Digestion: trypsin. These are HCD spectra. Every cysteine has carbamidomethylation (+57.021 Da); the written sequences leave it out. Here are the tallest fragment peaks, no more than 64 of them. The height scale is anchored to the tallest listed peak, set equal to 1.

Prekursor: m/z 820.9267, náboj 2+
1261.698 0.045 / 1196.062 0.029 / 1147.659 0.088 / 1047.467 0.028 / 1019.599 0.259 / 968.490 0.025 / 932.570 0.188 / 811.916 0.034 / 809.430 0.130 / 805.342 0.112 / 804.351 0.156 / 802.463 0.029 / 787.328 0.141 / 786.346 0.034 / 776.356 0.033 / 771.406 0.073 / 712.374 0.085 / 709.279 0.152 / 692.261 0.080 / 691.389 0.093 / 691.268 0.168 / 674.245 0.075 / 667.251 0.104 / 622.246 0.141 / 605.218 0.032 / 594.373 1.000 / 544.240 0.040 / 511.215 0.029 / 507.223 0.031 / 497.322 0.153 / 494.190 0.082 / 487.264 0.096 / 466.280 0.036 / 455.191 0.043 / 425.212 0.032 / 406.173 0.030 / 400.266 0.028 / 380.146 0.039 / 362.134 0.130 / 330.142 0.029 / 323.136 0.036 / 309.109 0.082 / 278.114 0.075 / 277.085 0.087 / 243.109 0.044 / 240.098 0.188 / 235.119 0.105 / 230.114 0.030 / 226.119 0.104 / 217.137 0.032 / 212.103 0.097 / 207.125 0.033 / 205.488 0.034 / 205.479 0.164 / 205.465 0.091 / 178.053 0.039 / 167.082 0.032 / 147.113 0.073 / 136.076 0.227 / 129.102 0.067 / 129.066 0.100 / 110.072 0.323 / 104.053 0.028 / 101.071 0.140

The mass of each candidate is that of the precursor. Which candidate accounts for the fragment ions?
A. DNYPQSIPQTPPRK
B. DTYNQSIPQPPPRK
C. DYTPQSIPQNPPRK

The peptide is DTYNQSIPQPPPRK (B). Series b and y, matched ions: 3 for A, 13 for B and 5 for C.

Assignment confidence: confident
Labelled peaks:
imm. Q: 101.071
y1-H2O: 129.102
imm. Y: 136.076
y1: 147.113
PQ internal: 226.119
NQ internal: 243.109
YN internal: 278.114
NQS internal: 330.142
b3-H2O: 362.134
b3: 380.146
y3: 400.266
YNQ internal: 406.173
b4: 494.190
y4: 497.322
TYNQ internal: 507.223
y5: 594.373
b5-NH3: 605.218
b5: 622.246
b6-H2O: 691.268
b6-NH3: 692.261
b6: 709.279
y7-NH3: 802.463
b7-H2O: 804.351
b7-NH3: 805.342
precursor-H2O++: 811.916
y8: 932.570
y9: 1019.599
b9: 1047.467
y10: 1147.659
y11: 1261.698